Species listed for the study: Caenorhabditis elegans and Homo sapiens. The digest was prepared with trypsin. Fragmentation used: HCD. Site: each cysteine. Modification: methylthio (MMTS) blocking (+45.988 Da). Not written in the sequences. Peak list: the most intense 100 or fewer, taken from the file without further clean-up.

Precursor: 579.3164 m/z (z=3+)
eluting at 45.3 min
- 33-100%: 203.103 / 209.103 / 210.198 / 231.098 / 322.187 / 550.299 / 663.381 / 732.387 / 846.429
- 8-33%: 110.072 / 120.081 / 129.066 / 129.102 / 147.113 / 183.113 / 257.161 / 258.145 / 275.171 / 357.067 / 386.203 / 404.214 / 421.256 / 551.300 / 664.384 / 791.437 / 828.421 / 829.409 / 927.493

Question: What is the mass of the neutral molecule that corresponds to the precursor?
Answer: Multiplying (m/z − 1.00728) by 3 gives a neutral mass of 1734.927 Da.

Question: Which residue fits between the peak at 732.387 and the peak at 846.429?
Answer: The peaks are 114.042 apart, matching asparagine (N) with residue mass 114.043.

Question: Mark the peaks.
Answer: 147.11 y1 +K; 275.17 y2 +Q; 404.21 y3 +E; 732.39 y7; 846.43 y8 +N; 209.10 b2 +AH; 322.19 b3 +L; 421.26 b4 +V; 550.30 b5 +E; 663.38 b6 +I; 791.44 b7 +Q; 129.10 y1-H2O; 257.16 y2-H2O; 258.15 y2-NH3; 386.20 y3-H2O; 828.42 y8-H2O; 829.41 y8-NH3; 927.49 y9-H2O; 110.07 immonium H; 551.30 b5 isotope; 664.38 b6 isotope

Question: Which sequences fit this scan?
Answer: {"AHLVEIQVNGGTIEQK": 0.99}

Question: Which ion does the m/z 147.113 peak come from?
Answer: It is y1 at m/z 147.113: the last residue (K), charge 1+.

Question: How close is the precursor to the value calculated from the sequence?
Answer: A theoretical m/z of 579.3161 puts the error at +0.5 ppm.